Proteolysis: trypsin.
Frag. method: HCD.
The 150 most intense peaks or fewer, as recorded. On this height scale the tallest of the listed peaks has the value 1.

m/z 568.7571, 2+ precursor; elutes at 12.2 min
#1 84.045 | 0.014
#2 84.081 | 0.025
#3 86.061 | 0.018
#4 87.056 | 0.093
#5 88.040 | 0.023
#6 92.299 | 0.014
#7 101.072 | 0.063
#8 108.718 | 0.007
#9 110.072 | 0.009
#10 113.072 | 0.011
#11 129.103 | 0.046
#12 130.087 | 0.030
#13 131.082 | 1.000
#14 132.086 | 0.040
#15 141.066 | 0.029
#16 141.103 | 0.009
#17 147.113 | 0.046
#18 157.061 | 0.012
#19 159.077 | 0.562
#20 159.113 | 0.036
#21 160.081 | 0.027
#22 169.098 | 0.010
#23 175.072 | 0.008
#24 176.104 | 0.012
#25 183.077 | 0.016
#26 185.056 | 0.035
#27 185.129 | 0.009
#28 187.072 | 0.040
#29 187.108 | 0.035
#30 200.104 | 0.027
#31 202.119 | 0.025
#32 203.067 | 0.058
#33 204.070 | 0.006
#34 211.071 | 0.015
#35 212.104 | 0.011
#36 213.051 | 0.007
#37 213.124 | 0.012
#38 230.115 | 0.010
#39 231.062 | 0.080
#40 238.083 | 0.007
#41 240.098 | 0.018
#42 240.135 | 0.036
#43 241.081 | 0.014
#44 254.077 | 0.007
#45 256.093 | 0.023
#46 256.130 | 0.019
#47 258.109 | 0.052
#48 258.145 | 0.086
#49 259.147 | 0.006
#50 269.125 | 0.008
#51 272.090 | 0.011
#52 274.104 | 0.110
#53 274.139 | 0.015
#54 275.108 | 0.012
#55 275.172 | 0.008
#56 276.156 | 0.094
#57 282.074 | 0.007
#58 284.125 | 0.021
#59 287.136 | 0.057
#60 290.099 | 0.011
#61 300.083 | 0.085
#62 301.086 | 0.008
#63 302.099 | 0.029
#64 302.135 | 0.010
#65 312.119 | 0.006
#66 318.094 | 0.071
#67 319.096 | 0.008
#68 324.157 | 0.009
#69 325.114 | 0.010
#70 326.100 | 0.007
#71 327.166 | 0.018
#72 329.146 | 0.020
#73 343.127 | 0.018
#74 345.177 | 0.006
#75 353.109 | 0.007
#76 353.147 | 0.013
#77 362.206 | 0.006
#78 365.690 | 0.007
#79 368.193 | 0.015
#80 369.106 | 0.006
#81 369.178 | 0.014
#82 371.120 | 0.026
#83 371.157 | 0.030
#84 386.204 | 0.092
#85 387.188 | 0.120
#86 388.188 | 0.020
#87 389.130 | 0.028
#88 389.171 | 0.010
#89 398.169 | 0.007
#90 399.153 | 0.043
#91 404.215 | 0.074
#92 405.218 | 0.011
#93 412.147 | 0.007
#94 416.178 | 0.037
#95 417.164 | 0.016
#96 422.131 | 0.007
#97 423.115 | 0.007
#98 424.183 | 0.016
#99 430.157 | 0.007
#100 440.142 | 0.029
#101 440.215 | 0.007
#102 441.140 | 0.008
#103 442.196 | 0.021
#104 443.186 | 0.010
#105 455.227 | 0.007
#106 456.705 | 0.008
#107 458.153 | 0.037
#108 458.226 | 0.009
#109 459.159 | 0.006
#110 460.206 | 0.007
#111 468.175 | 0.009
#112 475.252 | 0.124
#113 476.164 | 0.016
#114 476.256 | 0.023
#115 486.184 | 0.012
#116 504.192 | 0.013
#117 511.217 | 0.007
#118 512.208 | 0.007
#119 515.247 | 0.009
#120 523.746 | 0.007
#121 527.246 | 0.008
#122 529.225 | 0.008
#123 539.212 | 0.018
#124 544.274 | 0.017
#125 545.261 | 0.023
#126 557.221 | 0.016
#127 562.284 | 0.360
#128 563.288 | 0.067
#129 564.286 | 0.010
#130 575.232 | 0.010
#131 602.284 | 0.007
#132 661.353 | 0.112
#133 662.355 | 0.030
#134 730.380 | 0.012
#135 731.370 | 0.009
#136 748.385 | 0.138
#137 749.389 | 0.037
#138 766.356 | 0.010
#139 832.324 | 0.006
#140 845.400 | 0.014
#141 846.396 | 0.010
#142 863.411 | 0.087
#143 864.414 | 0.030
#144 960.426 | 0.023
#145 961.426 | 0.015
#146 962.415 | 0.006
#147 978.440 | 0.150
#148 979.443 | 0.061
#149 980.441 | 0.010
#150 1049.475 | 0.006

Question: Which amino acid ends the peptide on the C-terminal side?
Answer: K, that is, lysine.

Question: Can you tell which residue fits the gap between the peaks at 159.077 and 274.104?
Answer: The gap equals 115.027 and corresponds to aspartate (D), which has a residue mass of 115.027.

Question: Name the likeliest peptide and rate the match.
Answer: SADDSVSAQEK (confidence 0.99)

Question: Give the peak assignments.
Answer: [(147.113, "y1 +K"), (276.156, "y2 +E"), (404.215, "y3 +Q"), (475.252, "y4 +A"), (562.284, "y5 +S"), (661.353, "y6 +V"), (748.385, "y7 +S"), (863.411, "y8 +D"), (978.440, "y9 +D"), (1049.475, "y10 +A"), (159.077, "b2 +SA"), (274.104, "b3 +D"), (389.130, "b4 +D"), (476.164, "b5 +S"), (575.232, "b6 +V"), (129.103, "y1-H2O"), (130.087, "y1-NH3"), (258.145, "y2-H2O"), (386.204, "y3-H2O"), (387.188, "y3-NH3"), (458.226, "y4-NH3"), (544.274, "y5-H2O"), (545.261, "y5-NH3"), (730.380, "y7-H2O"), (365.690, "y7-H2O^2"), (845.400, "y8-H2O"), (960.426, "y9-H2O"), (141.066, "b2-H2O"), (256.093, "b3-H2O"), (371.120, "b4-H2O"), (458.153, "b5-H2O"), (557.221, "b6-H2O"), (131.082, "a2"), (159.113, "int SV-CO"), (169.098, "int SV-H2O"), (175.072, "int DS-CO"), (185.056, "int DS-H2O"), (187.072, "int AD"), (187.108, "int SV"), (200.104, "int AQ"), (203.067, "int DS"), (230.115, "int QE-CO"), (231.062, "int DD"), (240.098, "int QE-H2O"), (256.130, "int SVS-H2O"), (258.109, "int QE"), (269.125, "int SAQ-H2O"), (274.139, "int SVS"), (284.125, "int DSV-H2O"), (287.136, "int SAQ"), (300.083, "int DDS-H2O"), (302.099, "int ADD"), (302.135, "int DSV"), (318.094, "int DDS"), (329.146, "int AQE"), (345.177, "int SVSA"), (389.171, "int DSVS"), (416.178, "int SAQE"), (417.164, "int DDSV"), (84.045, "imm(E-H2O)"), (84.081, "imm(K-NH3)"), (88.040, "imm(D)"), (101.072, "imm(Q)"), (132.086, "a2+i"), (160.081, "b2+i"), (204.070, "int DS+i"), (259.147, "y2-H2O+i"), (275.108, "b3+i"), (301.086, "int DDS-H2O+i"), (319.096, "int DDS+i"), (388.188, "y3-NH3+i"), (405.218, "y3+i"), (459.159, "b5-H2O+i"), (476.256, "y4+i"), (563.288, "y5+i"), (564.286, "y5+2i"), (662.355, "y6+i"), (749.389, "y7+i"), (846.396, "y8-H2O+i"), (864.414, "y8+i"), (961.426, "y9-H2O+i"), (979.443, "y9+i"), (980.441, "y9+2i")]

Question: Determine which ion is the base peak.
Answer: The signal at m/z 131.082 corresponds to a2, namely the first 2 residues (SA), charge 1+, minus CO.

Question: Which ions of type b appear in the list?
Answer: b2, b3, b4, b5 and b6.

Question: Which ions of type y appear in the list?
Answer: y1, y2, y3, y4, y5, y6, y7, y8, y9 and y10.

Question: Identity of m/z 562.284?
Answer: The m/z 562.284 peak is y5, meaning the last 5 residues (SAQEK), charge 1+.